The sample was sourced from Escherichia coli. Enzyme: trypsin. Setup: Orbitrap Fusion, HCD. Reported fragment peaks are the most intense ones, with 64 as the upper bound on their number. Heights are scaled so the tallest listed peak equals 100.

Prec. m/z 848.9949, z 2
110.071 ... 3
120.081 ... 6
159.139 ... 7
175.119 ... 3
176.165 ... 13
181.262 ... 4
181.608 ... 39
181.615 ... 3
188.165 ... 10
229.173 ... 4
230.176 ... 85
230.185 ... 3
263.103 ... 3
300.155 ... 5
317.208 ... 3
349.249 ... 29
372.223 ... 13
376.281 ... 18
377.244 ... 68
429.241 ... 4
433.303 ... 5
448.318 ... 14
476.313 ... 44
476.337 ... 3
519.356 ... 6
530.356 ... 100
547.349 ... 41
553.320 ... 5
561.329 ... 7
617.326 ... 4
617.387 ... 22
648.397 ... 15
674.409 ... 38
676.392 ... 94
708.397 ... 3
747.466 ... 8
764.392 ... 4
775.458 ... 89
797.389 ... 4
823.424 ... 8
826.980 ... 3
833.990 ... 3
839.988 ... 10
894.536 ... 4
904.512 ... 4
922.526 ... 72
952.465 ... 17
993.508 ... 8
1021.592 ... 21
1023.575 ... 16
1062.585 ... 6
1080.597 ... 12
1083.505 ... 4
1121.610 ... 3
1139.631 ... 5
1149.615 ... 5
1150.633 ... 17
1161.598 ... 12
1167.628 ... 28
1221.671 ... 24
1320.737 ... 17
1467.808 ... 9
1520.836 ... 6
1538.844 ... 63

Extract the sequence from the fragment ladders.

A neutral mass of 1695.975 Da follows from the precursor at m/z 848.9949 with charge 2+.

y series, C-terminal end first, starting from the mass of water plus a proton (19.018):
y1 376.281: +357.263 = K(+229.16)
y2 433.303: +57.022 = G
y3 530.356: +97.053 = P
y4 617.387: +87.031 = S
y5 674.409: +57.022 = G
y? 1021.592: +347.183 = an unread stretch
y? 1150.633: +129.041 = E
y? 1221.671: +71.038 = A
y? 1320.737: +99.066 = V
From the final y ion to the full peptide (MH+): 376.25 = F with the terminal +229.16

b-ion series, N-terminus onward, starting at 1.007 (a proton):
b1 377.244: +376.237 = F with the terminal +229.16
b2 476.313: +99.069 = V
b3 547.349: +71.036 = A
b4 676.392: +129.043 = E
b5 775.458: +99.066 = V
b6 922.526: +147.068 = F
b7 1023.575: +101.049 = T
b8 1080.597: +57.022 = G
b9 1167.628: +87.031 = S
Last b -> MH+ - H2O (whole peptide): 511.34 = an unread stretch

Spectrum assigned to (+229.16)-FVAEVFTGSPGK(+229.16) (calc. 1695.960 Da).

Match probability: 0.99
Assignments: y1 = 376.281, y2 = 433.303, y3 = 530.356, y4 = 617.387, y5 = 674.409, y8 = 1021.592, y9 = 1150.633, y10 = 1221.671, y11 = 1320.737, b1 = 377.244, b2 = 476.313, b3 = 547.349, b4 = 676.392, b5 = 775.458, b6 = 922.526, b7 = 1023.575, b8 = 1080.597, b9 = 1167.628, b6-H2O = 904.512, b8-H2O = 1062.585, b9-H2O = 1149.615, a1 = 349.249, a2 = 448.318, a3 = 519.356, a4 = 648.397, a5 = 747.466, a6 = 894.536, a9 = 1139.631, precursor-H2O^2 = 839.988, int VAE = 300.155, immonium F = 120.081